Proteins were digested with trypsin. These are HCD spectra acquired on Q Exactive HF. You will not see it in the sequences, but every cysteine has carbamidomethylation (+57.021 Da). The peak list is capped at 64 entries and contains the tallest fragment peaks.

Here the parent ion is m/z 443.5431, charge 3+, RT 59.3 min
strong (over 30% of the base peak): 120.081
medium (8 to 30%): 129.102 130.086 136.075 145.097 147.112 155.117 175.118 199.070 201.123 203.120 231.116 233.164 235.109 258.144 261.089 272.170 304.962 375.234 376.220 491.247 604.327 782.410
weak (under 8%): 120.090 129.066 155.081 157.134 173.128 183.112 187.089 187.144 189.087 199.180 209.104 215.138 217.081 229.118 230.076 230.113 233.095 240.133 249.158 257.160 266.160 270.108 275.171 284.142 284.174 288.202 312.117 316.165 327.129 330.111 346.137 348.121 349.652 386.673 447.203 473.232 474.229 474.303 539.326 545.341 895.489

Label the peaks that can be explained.
ion	m/z
Imm-F	120.081
y1-H2O	129.102
y4	491.247
y1	147.112
internal SF	235.109
y2-NH3	258.144
internal ES-H2O	199.070
a2	203.120
y1-NH3	130.086
y3	376.220
y5	604.327
internal ID-CO	201.123
b2	231.116
internal ME	261.089
internal MES-H2O	330.111
y4-H2O	473.232
internal TQ	230.113
internal ES	217.081
internal ID	229.118
internal MES	348.121
y2-H2O	257.160
internal ME-CO	233.095
internal ES-CO	189.087
y2	275.171

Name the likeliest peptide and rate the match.
* VMMESFIDTQK, probability 0.99

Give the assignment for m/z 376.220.
Peak m/z 376.220 -> y3: the last 3 residues (TQK), charge 1+.

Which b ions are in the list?
b2.

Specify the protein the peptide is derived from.
DNA replication licensing factor MCM2 (Mcm2, P97310), residues 797 to 807.

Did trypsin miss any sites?
Count: 0.